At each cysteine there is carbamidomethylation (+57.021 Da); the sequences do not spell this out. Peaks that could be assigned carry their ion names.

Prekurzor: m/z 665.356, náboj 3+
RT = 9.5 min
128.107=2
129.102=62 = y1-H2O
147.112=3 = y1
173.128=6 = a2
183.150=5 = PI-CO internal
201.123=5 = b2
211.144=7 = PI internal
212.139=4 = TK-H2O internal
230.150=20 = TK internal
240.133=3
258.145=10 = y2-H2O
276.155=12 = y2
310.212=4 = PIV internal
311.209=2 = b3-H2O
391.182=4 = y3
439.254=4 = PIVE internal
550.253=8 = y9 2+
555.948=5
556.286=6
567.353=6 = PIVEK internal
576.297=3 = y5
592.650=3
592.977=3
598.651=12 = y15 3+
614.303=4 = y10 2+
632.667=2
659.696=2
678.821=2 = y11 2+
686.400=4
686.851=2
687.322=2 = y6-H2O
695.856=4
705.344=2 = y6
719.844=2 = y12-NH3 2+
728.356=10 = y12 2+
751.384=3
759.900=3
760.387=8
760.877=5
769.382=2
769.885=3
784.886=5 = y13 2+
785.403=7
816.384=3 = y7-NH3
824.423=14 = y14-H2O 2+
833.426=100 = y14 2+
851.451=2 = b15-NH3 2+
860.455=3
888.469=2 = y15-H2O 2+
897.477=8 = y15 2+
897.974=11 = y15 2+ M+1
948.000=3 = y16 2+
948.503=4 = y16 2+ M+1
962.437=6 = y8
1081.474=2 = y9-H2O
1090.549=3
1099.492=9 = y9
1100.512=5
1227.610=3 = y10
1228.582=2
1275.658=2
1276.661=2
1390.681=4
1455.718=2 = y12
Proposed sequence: VTKPIVEKHEQEGKDEK
Probability: 0.99
Modified residues: none; Calculated mass: 1993.0480 Da; Precursor neutral mass: 1993.046 Da

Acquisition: Experimental condition: run type: standard. MS2 fragmentation method: HCD. The peptides are synthetic standards.